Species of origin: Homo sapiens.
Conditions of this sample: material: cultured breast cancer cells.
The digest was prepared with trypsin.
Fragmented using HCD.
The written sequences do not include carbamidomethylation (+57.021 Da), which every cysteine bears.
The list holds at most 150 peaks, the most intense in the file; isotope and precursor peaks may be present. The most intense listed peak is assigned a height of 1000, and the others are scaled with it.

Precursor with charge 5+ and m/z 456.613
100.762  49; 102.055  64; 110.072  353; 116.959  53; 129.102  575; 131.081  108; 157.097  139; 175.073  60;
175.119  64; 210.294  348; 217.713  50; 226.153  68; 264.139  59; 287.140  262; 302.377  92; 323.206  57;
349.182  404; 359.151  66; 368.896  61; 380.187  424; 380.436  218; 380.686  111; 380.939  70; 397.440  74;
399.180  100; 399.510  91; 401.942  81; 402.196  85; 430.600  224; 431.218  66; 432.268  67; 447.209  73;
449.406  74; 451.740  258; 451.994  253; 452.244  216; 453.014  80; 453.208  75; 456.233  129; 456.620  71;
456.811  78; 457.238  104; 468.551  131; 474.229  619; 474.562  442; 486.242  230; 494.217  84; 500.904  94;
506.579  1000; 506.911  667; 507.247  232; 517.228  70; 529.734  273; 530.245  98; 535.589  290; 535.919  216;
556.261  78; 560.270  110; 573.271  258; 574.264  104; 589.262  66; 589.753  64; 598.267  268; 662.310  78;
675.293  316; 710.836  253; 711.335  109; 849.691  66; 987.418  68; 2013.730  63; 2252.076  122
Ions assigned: 175.119: y1, 349.182: y3, 486.242: y4, 573.271: y5, 287.140: y5^2, 987.418: y9, 494.217: y9^2, 529.734: y10^2, 598.267: y11^2, 399.180: y11^3, 662.310: y12^2, 710.836: y13^2, 474.229: y13^3, 506.579: y14^3, 535.589: y15^3, 560.270: b6, 675.293: b7, 589.262: y11-18^2, 589.753: y11-17^2, 131.081: a2, 453.014: precursor-18^5, 453.208: precursor-17^5, 175.073: internal SS, 226.153: internal PK, 323.206: internal PPK, 402.196: internal KGSE, 102.055: immonium E, 110.072: immonium H, 474.562: y13^3 M+1, 506.911: y14^3 M+1, 507.247: y14^3 M+2, 535.919: y15^3 M+1, 711.335: y13^2 M+1
Likeliest peptide: GTKGSEDSPPKHAGNNESHSSR
Reliability: 0.99
PTMs: none
Elemental formula: C90H143N33O37
Calculated mass: 2278.0323 Da
Share of listed intensity explained: 60%
Cleavages seen: 12 of 21
Protein: Phosphatidylserine synthase 1 (PTDSS1, P48651)
Taxon: Homo sapiens
Precursor neutral mass: 2278.029 Da
Residues the ladder does not order: G1-E6, G14-E17